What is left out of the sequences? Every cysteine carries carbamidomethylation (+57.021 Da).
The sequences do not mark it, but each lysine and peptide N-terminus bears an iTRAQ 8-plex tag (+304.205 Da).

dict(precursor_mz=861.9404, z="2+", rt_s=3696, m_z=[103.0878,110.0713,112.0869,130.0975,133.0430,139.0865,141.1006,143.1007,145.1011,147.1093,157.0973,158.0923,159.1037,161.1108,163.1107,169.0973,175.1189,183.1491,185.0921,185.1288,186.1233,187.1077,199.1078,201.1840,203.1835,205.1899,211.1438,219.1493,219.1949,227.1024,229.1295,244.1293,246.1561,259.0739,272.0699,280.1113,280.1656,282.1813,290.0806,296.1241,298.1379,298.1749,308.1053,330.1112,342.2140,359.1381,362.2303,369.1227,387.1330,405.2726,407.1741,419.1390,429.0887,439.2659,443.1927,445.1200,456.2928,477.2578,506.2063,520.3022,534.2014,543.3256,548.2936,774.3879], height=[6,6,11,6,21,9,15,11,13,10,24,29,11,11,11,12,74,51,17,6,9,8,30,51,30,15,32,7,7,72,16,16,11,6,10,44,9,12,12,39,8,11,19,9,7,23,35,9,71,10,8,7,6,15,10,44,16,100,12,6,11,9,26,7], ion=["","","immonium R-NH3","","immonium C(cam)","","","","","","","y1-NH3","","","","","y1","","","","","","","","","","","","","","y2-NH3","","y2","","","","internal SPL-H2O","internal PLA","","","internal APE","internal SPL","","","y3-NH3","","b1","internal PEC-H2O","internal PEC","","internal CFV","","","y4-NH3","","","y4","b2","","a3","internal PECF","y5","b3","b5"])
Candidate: GDAPECFVSPLAR
Confidence: firm, 99%
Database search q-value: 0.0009; Precursor neutral mass: 1721.866 Da

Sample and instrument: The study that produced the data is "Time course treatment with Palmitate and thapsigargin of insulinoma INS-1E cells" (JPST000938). Species of origin: Rattus rattus. Recorded for this sample: material: INS-1E insulinoma cells; strain: INS-1E. The peptides result from digestion with trypsin. Recorded with HCD fragmentation (instrument: LTQ Orbitrap Velos).